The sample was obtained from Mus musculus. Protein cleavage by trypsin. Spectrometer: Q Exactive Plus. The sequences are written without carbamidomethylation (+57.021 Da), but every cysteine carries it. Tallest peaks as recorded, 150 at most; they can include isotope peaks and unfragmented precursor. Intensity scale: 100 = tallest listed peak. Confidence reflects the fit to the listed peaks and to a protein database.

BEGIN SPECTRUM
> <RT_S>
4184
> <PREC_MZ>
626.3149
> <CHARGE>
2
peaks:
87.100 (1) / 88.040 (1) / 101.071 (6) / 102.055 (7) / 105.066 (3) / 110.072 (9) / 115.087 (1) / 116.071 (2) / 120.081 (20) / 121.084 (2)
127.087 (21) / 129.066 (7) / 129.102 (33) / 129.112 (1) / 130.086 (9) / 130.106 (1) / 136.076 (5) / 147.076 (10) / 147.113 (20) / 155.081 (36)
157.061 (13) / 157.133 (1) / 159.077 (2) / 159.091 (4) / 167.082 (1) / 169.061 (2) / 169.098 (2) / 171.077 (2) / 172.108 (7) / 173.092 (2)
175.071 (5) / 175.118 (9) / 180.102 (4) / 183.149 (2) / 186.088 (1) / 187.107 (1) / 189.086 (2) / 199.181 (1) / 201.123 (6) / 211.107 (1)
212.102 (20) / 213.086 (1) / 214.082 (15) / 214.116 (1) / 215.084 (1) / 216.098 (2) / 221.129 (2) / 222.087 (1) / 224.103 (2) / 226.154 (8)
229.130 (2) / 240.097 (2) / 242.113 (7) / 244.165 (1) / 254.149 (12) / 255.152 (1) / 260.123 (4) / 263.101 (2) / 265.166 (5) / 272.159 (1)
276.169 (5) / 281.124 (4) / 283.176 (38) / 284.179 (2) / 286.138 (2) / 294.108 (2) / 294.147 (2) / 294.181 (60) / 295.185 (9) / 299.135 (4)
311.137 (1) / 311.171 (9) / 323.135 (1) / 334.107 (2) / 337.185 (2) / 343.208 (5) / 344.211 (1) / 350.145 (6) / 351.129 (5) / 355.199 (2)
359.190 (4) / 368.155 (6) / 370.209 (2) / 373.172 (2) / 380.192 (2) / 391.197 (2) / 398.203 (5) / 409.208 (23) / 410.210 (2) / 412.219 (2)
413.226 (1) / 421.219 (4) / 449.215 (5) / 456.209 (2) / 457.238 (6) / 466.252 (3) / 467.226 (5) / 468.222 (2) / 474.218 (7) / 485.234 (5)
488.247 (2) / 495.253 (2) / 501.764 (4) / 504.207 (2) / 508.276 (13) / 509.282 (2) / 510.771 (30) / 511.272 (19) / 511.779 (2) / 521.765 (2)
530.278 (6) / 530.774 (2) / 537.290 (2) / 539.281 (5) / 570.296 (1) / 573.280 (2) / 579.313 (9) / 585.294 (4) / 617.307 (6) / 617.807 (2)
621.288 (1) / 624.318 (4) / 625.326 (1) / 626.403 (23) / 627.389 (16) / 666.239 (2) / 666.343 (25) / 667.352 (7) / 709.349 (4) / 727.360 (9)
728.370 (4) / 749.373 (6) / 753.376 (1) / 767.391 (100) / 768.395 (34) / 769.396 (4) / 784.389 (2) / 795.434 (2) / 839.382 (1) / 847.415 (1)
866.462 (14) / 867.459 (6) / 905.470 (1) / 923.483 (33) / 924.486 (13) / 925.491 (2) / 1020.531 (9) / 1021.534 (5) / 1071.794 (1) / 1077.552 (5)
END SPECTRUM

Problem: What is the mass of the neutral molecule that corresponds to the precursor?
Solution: Applying (m/z − 1.00728) × 2 yields 1250.615 Da.

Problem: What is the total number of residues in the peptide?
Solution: It contains 13 residues.

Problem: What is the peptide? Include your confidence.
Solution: SSGPGVTSAVDFK [secure, 99%]

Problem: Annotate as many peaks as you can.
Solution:
m/z 767.391: y7
m/z 294.181: y2
m/z 155.081: internal GP
m/z 768.395: y7 iso1
m/z 129.102: y1-H2O
m/z 923.483: y9
m/z 510.771: y10 2+
m/z 666.343: y6
m/z 409.208: y3
m/z 127.087: internal GP-CO
m/z 212.102: internal GPG
m/z 120.081: imm F
m/z 147.113: y1
m/z 511.272: y10 2+ iso1
m/z 214.082: b3-H2O
m/z 866.462: y8
m/z 924.486: y9 iso1
m/z 157.061: b2-H2O
m/z 508.276: y4
m/z 254.149: internal PGV
m/z 147.076: a2
m/z 130.086: y1-NH3
m/z 311.171: internal GPGV
m/z 295.185: y2 iso1
m/z 1020.531: y10
m/z 579.313: y5
m/z 242.113: internal SGP
m/z 667.352: y6 iso1
m/z 530.278: y11-H2O 2+
m/z 368.155: b5-H2O
m/z 201.123: internal VT
m/z 867.459: y8 iso1
m/z 617.307: p-H2O 2+
m/z 457.238: a6
m/z 467.226: b6-H2O
m/z 1077.552: y11
m/z 175.071: b2
m/z 539.281: y11 2+
m/z 276.169: y2-H2O
m/z 485.234: b6
m/z 1021.534: y10 iso1
m/z 260.123: internal TSA
m/z 769.396: y7 iso2
m/z 359.190: internal VTSA
m/z 501.764: y10-H2O 2+
m/z 299.135: internal SGPG
m/z 355.199: internal PGVT
m/z 617.807: p-H2O 2+ iso1
m/z 224.103: internal SGP-H2O
m/z 159.077: internal SA
m/z 189.086: internal TS
m/z 286.138: internal AVD
m/z 509.282: y4 iso1
m/z 263.101: internal DF
m/z 511.779: y10 2+ iso2
m/z 925.491: y9 iso2
m/z 373.172: internal SAVD
m/z 410.210: y3 iso1
m/z 171.077: internal TS-H2O
m/z 530.774: y11-H2O 2+ iso1
m/z 391.197: y3-H2O
m/z 121.084: imm F iso1
m/z 311.137: b4-H2O
m/z 215.084: b3-H2O iso1
m/z 905.470: y9-H2O
m/z 88.040: imm D
m/z 130.106: y1-H2O iso1
m/z 255.152: internal PGV iso1

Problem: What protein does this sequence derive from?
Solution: Rho GTPase-activating protein SYDE1 (Syde1, Q9DBZ9), residues 575 to 587.

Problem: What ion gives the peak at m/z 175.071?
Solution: The peak at m/z 175.071 comes from b2, that is, the first 2 residues (SS), charge 1+.

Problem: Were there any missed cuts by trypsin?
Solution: None.